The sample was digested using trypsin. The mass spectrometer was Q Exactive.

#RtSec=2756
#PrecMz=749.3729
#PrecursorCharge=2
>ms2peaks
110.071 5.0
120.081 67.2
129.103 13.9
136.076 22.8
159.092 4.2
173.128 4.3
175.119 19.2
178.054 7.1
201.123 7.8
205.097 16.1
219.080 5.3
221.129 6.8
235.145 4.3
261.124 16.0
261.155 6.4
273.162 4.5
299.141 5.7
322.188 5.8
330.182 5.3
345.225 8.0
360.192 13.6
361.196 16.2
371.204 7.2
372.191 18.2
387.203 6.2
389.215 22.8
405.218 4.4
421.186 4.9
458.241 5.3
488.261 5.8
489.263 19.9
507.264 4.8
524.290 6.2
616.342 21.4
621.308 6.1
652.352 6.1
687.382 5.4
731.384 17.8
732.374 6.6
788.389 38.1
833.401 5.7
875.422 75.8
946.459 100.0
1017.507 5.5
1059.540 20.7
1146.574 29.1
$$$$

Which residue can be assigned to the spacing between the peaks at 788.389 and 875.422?
A gap of 87.033 fits serine (S), residue mass 87.032.

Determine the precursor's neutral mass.
The expression (m/z − 1.00728) × 2 evaluates to 1496.731 Da.

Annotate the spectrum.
{"y1": 175.12, "y3": 345.23, "y6": 616.34, "y8": 788.39, "y9": 875.42, "y10": 946.46, "y11": 1059.54, "y12": 1146.57, "b2": 205.10, "b4-H2O": 421.19, "int SL-CO": 173.13, "int SL": 201.12, "imm(F)": 120.08}

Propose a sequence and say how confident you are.
FGFSLASGDAAEAVR
Chance of being right: 99%

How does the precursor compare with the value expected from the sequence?
Computed m/z 749.3703, giving +3.5 ppm error.

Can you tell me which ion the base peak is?
Ion y10 is the peak at m/z 946.459: the last 10 residues (ASGDAAEAVR), charge 1+.

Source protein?
Diaminopimelate decarboxylase (lysA, A0A9R0P5C7), residues 208 to 222.

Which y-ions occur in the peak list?
y1, y3, y6, y8, y9, y10, y11 and y12.